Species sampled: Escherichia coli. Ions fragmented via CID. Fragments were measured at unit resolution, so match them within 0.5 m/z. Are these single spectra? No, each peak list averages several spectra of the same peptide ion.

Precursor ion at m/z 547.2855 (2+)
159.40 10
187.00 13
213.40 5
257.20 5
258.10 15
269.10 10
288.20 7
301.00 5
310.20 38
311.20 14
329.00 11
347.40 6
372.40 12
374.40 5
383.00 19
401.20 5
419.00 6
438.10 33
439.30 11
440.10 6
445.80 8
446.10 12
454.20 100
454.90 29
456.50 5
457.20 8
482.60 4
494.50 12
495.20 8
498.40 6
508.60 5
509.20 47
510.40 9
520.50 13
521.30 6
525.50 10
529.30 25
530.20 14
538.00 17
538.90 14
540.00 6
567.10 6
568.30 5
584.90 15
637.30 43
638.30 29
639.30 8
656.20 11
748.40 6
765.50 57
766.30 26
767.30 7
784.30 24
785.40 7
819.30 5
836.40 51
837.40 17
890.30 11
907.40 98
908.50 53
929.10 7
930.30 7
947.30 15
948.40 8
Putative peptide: SVAAQQAQYK (99%)
Modified residues: none
Monoisotopic mass: 1092.5564 Da
Bond coverage: 8 of 9
Source protein: Anaerobic glycerol-3-phosphate dehydrogenase subunit C (glpC, P0A996)
What each peak is:
310.20 y2 +YK
438.10 y3 +Q
509.20 y4 +A
637.30 y5 +Q
765.50 y6 +Q
836.40 y7 +A
907.40 y8 +A
454.20 y8 2+
187.00 b2 +SV
258.10 b3 +A
329.00 b4 +A
457.20 b5 +Q
656.20 b7 +QA
784.30 b8 +Q
947.30 b9 +Y
748.40 y6-NH3
819.30 y7-NH3
930.30 b9-NH3
439.30 y3 iso1
510.40 y4 iso1
785.40 b8 iso1
837.40 y7 iso1
908.50 y8 iso1
948.40 b9 iso1